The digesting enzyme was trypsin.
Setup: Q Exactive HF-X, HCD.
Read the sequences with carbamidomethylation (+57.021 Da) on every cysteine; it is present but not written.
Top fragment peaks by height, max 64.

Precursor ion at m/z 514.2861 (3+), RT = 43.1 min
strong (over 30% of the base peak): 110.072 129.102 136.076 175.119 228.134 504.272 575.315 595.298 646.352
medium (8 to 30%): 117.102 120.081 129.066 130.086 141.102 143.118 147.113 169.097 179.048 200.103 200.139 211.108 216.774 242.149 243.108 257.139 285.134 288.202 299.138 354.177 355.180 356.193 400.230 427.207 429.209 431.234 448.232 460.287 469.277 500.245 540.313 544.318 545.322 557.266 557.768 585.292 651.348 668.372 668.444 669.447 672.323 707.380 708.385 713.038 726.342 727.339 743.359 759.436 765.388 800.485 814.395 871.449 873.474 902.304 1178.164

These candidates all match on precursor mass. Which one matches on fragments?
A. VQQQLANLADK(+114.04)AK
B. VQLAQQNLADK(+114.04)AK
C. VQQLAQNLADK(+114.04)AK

Candidate C. b and y ions matched: 9 for A, 9 for B and 11 for C.

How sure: 0.99
Peak labels:
ion	m/z
y1	147.113
y3	460.287
y4	575.315
y5	646.352
y6	759.436
y7	873.474
b2	228.134
b3	356.193
b4	469.277
b5	540.313
b6	668.372
y1-H2O	129.102
y1-NH3	130.086
b2-NH3	211.108
b6-NH3	651.348
b7-NH3	765.388
a2	200.139
int ADK(+114.04)	429.209
int ADK(+114.04)A	500.245
Another precursor seems to contribute: HFAAPAMAASHCLR, charge 3, m/z 513.92; its peaks: y1 175.119, b2 285.134, y2 288.202, b4 427.207, y3 448.232, y4 585.292, b6 595.298, y5 672.323, b7 726.342, y6 743.359, y7 814.395